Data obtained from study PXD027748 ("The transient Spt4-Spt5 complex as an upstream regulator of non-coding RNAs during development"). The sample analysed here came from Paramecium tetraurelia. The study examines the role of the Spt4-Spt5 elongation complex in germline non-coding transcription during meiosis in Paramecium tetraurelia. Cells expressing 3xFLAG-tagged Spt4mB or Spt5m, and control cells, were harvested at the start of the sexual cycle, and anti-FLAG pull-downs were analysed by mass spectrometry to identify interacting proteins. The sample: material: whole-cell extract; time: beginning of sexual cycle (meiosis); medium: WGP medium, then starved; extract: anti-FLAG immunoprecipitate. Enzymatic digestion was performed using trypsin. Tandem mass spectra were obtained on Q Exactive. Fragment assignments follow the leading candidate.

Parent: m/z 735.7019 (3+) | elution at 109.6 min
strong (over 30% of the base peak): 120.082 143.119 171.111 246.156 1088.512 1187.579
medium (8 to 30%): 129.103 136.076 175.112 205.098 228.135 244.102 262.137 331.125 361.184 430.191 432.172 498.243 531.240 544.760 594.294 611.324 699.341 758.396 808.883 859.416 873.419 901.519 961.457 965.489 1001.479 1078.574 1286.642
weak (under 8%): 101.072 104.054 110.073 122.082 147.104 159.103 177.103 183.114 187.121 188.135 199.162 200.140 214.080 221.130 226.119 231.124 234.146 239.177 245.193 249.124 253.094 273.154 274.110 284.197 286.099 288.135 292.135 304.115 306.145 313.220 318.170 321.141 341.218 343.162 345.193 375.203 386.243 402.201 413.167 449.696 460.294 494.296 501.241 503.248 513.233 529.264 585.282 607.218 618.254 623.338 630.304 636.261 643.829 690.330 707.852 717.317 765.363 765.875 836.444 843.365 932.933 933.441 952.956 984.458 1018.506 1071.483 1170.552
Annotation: 1088.512 is y9, 1187.579 is y10, 143.119 is a2, 246.156 is y2, 171.111 is b2, 120.082 is immonium F, 758.396 is y6, 498.243 is y4, 1286.642 is y11, 873.419 is y7, 1001.479 is y8, 859.416 is y15^2+, 961.457 is y17^2+, 361.184 is y3, 611.324 is y5, 331.125 is internal SDQ, 808.883 is y14^2+, 205.098 is internal GF, 594.294 is y10^2+, 699.341 is y12-NH3^2+, 544.760 is y9^2+, 430.191 is internal SDQV, 228.135 is internal QV, 432.172 is internal TSDQ, 177.103 is internal GF-CO, 101.072 is immonium Q, 249.124 is internal FT, 284.197 is b3, 1170.552 is y10-NH3, 643.829 is y11^2+, 343.162 is internal DQV, 306.145 is internal GFT, 1071.483 is y9-NH3, 341.218 is b4, 110.073 is immonium H, 200.140 is internal QV-CO, 288.135 is internal GFT-H2O, 253.094 is internal HD, 1018.506 is b10, 933.441 is y16^2+ iso1, 221.130 is internal FT-CO, 707.852 is y12^2+, 585.282 is y10-H2O^2+, 304.115 is internal TSD, 984.458 is y8-NH3, 932.933 is y16^2+, 765.363 is y13^2+, 952.956 is y17-NH3^2+, 501.241 is y8^2+
Assignment: GILGFTSDQVVSQDFLHDAR
Estimated probability: 0.99
Competing matches: n/a
Formula: C97H149N27O32
Calculated mass: 2204.0862 Da
Explained intensity: 75%
Bonds covered: 17 of 19
Protein match: Glyceraldehyde-3-phosphate dehydrogenase (GSPATT00013616001, A0D552)
Location: 301-320
Taxon: Paramecium tetraurelia
Order not shown by the fragments: G1-I2, A19-R20